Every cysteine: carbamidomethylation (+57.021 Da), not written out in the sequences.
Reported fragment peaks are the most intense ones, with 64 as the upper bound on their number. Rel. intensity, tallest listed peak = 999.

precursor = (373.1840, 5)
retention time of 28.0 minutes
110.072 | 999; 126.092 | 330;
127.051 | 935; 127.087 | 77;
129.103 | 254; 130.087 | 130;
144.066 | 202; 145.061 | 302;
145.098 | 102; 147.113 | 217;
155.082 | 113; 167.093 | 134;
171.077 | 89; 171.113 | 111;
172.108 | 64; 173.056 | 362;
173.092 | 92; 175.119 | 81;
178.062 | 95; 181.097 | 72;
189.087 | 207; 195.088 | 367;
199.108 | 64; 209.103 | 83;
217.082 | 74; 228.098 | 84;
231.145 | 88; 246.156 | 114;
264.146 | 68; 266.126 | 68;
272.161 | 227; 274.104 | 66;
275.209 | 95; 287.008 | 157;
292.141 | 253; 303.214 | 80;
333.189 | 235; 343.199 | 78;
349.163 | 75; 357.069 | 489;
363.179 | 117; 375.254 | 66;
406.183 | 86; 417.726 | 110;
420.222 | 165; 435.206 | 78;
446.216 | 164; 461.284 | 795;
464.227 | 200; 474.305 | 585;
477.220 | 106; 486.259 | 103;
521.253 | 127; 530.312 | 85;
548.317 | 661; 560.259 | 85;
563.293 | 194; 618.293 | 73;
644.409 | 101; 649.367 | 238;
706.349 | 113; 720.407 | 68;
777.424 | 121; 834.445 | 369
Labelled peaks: y1+ +K = 147.11; y2+ +R = 303.21; y4+ +SA = 461.28; y4++ = 231.15; y5+ +S = 548.32; y6+ +T = 649.37; y7+ +A = 720.41; y8+ +G = 777.42; y9+ +G = 834.45; y9++ = 417.73; y10++ +H = 486.26; y12++ +PG = 563.29; b2+ +GD = 173.06; b3+ +T = 274.10; y1-H2O+ = 129.10; y1-NH3+ = 130.09; a2+ = 145.06; int(GHA) = 266.13; int(PGH) = 292.14; int(PGHG) = 349.16; int(PGHA) = 363.18; int(PGHGG) = 406.18; int(PGHAT) = 464.23; int(PGHGGA) = 477.22; imm H = 110.07
Possible identities:
* GDTPGHATPGHGGATSSARK, probability 99%
Modified residues: none
Calculated monoisotopic mass: 1860.8827 Da
Precursor error: +0.5 ppm
Intensity explained: 48%
Bond coverage: 12 of 19
Protein match: Splicing factor 3B subunit 1 (SF3B1, O75533)
Precursor neutral mass: 1860.884 Da

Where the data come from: The sample comes from Homo sapiens. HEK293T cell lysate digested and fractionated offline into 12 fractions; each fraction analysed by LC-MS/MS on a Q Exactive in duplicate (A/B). Enzyme: trypsin. Fragmentation was carried out by HCD.